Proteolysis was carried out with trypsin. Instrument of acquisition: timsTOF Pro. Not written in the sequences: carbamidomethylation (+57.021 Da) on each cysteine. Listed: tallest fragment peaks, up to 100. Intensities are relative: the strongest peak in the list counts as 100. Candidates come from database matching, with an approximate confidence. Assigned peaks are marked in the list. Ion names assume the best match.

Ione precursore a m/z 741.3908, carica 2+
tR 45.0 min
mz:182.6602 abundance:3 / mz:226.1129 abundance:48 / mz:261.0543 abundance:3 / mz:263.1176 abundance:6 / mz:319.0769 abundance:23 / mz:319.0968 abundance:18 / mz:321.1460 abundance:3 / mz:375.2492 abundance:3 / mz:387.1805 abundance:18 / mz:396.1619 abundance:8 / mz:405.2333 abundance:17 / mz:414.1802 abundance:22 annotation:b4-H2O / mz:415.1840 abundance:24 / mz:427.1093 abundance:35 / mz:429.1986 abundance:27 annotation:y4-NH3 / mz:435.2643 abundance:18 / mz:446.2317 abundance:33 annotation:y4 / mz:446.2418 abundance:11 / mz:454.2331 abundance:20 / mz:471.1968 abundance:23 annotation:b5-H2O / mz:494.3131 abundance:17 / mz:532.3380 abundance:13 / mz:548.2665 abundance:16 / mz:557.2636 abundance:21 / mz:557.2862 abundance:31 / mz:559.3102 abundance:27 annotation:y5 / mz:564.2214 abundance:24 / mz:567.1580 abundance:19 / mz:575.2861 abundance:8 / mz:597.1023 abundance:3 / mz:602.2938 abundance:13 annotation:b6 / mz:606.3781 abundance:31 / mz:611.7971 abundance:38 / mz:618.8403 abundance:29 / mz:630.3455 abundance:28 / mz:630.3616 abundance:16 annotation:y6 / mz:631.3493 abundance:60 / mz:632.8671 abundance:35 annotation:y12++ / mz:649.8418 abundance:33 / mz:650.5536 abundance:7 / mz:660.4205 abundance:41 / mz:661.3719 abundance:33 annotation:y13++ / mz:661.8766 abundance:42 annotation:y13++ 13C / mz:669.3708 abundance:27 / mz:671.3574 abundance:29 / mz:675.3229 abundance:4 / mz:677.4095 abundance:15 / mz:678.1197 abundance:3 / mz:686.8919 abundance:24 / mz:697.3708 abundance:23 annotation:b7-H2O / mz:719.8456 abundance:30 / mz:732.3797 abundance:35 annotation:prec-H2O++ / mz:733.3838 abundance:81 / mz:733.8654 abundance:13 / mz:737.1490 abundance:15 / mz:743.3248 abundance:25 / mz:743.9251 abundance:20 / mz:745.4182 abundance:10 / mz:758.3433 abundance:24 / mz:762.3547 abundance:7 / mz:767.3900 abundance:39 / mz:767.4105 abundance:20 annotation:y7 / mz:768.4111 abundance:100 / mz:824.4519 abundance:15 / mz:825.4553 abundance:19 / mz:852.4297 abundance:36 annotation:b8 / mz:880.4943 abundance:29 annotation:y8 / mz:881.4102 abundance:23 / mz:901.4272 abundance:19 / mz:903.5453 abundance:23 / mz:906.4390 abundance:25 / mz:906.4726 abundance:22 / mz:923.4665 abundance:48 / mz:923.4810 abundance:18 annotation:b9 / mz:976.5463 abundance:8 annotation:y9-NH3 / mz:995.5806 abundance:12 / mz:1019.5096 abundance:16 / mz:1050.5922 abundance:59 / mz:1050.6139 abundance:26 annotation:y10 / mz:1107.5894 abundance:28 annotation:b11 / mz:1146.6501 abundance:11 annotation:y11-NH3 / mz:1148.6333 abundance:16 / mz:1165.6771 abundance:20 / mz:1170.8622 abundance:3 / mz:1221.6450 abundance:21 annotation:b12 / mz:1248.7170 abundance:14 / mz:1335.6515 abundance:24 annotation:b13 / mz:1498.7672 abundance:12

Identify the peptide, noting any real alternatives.
* CGTIGLIHAIANNK - secure, 99%

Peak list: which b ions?
b6, b8, b9, b11, b12 and b13.